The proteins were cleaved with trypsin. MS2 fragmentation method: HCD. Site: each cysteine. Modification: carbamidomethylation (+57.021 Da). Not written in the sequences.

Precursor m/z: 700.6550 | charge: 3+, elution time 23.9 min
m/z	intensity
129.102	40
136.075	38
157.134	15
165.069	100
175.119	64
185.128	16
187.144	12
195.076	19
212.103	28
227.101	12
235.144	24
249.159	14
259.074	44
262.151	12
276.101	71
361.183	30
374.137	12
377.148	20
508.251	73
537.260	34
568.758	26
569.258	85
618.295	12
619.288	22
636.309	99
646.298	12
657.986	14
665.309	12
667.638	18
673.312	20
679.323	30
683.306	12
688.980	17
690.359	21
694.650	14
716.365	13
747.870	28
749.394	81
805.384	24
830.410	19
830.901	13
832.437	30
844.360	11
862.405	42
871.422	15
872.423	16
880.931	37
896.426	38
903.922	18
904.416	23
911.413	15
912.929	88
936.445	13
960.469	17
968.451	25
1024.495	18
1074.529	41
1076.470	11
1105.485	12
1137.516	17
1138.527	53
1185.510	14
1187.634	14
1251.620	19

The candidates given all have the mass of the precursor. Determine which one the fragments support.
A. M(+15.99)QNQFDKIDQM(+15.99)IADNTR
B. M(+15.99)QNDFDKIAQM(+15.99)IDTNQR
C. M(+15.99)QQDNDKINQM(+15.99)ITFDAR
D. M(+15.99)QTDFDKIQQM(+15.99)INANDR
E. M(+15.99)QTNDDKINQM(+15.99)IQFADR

(E)

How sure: 99%
Interpreted peaks: y5 636.309, y15++ 912.929, y6 749.394, y4 508.251, b2 276.101, y1 175.119, y9 1138.527, b2-NH3 259.074, y14++ 862.405, y9-CH4SO 1074.529, y7 896.426, y15-CH4SO++ 880.931, y3 361.183, precursor-CH4SO+++ 679.323, b2-CH4SO 212.103, y12++ 747.870, y16-NH3++ 968.451, y13++ 805.384, y15-NH3++ 904.416, y5-NH3 619.288, y11++ 690.359, b3 377.148, y10 1251.620, y14-CH4SO++ 830.410, y15-H2O++ 903.922, y8 1024.495, precursor-H2O+++ 694.650, y5-H2O 618.295, b9 1076.470